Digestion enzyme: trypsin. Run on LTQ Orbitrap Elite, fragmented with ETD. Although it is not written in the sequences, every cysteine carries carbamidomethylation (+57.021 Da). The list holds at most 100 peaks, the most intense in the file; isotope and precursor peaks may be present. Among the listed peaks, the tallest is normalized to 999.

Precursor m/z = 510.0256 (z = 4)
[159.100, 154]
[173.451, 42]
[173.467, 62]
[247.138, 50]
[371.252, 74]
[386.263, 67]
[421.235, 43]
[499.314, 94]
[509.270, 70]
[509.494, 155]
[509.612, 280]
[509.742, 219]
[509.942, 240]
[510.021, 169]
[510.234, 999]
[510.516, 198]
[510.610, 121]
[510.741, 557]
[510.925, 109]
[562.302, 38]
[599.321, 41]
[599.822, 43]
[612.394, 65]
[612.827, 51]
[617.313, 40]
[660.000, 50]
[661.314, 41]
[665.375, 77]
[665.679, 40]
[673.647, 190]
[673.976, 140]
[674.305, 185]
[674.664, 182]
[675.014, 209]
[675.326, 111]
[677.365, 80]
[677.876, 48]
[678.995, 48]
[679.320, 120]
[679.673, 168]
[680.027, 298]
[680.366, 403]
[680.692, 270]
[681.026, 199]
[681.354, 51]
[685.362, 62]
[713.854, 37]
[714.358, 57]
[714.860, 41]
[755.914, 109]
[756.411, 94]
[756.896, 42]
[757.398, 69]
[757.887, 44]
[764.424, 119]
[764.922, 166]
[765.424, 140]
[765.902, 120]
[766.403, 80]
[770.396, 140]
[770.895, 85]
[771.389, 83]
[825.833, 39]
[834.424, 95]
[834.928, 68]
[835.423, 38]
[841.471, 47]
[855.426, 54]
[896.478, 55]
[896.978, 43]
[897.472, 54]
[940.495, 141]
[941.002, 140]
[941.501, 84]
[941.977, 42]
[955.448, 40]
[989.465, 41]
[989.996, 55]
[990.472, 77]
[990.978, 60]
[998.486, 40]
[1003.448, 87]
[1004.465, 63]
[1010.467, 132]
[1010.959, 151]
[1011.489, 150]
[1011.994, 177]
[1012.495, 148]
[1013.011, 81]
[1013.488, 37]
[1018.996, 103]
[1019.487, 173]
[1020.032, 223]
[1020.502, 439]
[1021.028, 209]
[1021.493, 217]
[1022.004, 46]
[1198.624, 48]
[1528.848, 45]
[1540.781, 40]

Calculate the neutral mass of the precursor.
2036.073 Da, obtained as 4 × (m/z − 1.00728).

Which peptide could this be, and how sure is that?
GATTVTHRGPQTSDLQLVR - 0.99

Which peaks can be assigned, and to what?
z1 (159.100) | c3 (247.138) | z3 (371.252) | c8(2+) (421.235) | z4 (499.314) | c11(2+) (562.302) | z11(2+) (599.321) | z11(2+)+i (599.822) | z5 (612.394) | c12(2+) (612.827) | c7 (685.362) | c14(2+) (713.854) | c14(2+)+i (714.358) | c14(2+)+2i (714.860) | c15(2+) (770.396) | c15(2+)+i (770.895) | c16(2+) (834.424) | c16(2+)+i (834.928) | c16(2+)+2i (835.423) | c8 (841.471) | z16(2+) (896.478) | z16(2+)+i (896.978) | c9-H (897.472) | c18(2+) (940.495) | c18(2+)+i (941.002) | c18(2+)+2i (941.501)

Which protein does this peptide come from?
Dixin (Dixdc1, Q80Y83), residues 527 to 545.

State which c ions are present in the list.
c3, c7, c8, c11, c12, c14, c15, c16 and c18.

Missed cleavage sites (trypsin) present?
1: after R8.